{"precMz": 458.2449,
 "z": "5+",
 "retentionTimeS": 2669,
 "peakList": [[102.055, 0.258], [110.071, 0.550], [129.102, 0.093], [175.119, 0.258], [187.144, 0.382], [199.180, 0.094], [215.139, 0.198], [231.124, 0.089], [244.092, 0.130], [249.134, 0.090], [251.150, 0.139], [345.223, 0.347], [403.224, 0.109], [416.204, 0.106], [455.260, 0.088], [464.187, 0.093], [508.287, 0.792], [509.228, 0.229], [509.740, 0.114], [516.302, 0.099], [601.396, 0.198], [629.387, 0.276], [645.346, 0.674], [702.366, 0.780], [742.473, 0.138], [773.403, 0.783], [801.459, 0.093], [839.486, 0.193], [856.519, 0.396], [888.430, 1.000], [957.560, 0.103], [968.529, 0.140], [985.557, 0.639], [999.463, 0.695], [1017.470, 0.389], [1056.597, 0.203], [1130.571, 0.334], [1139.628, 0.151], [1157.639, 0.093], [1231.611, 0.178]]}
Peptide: KHHLIINEATLEDAGHYAVR
Conf.: firm
PTMs: none | Calculated mass: 2286.1869 Da | Mass error: +0.5 ppm | Share of listed intensity explained: 89% | Bonds covered: 16 of 19 | Protein match: Myosin-binding protein C, cardiac-type (Mybpc3, O70468) | Protein positions: 505-524
What each peak is: 175.119 (y1), 345.223 (y3), 508.287 (y4), 645.346 (y5), 702.366 (y6), 773.403 (y7), 888.430 (y8), 1017.470 (y9), 1231.611 (y11), 403.224 (b3), 516.302 (b4), 629.387 (b5), 742.473 (b6), 856.519 (b7), 985.557 (b8), 1056.597 (b9), 1157.639 (b10), 999.463 (y9-H2O), 249.134 (b2-NH3), 839.486 (b7-NH3), 968.529 (b8-NH3), 1139.628 (b10-H2O), 601.396 (a5), 957.560 (a8), 187.144 (int TL-CO), 215.139 (int TL), 244.092 (int NE), 251.150 (int HL), 102.055 (immonium E), 110.071 (immonium H)

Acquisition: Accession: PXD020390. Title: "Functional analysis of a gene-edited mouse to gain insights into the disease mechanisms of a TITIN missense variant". Material from Mus musculus was analysed. Recorded for this sample: material: heart. The protease here was trypsin. Measured on Q Exactive.